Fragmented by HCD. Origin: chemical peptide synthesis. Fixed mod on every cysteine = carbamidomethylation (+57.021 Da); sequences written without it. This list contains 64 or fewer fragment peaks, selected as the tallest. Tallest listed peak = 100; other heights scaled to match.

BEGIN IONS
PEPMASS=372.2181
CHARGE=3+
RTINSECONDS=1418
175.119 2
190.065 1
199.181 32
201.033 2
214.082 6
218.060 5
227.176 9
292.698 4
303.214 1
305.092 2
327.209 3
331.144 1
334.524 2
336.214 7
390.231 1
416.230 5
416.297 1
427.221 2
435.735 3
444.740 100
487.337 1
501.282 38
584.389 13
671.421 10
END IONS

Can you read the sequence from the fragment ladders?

The precursor at m/z 372.2181 with charge 3+ has a neutral mass of 1113.632 Da.

y ladder, starting at 19.018 for water plus a proton, read from the C-terminus:
y1 175.119: +156.101 = R
y2 303.214: +128.095 = K
y3 416.297: +113.083 = L/I
y4 487.337: +71.040 = A
y5 584.389: +97.052 = P
y6 671.421: +87.032 = S
From the final y ion to the whole peptide (MH+): 443.22 = an unread stretch

These singly charged ions give only part of the sequence: <443.22>SPALKR. Each L may be isoleucine.

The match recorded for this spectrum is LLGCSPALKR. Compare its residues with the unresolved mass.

LLGC(+57.02) weighs 443.220, for the gap of 443.22.
Peptide mass: 1113.633 Da (calculated).

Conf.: 0.99
Interpreted peaks: y8++ 444.740, y9++ 501.282, a2 199.181, y5 584.389, y6 671.421, b2 227.176, y6++ 336.214, y7++ 416.230, GC internal 218.060, y5++ 292.698, y8-H2O++ 435.735, y6-H2O++ 327.209, GCS internal 305.092, y9+++ 334.524, y1 175.119, GC-CO internal 190.065, y2 303.214, y3 416.297, y4 487.337, LGC internal 331.144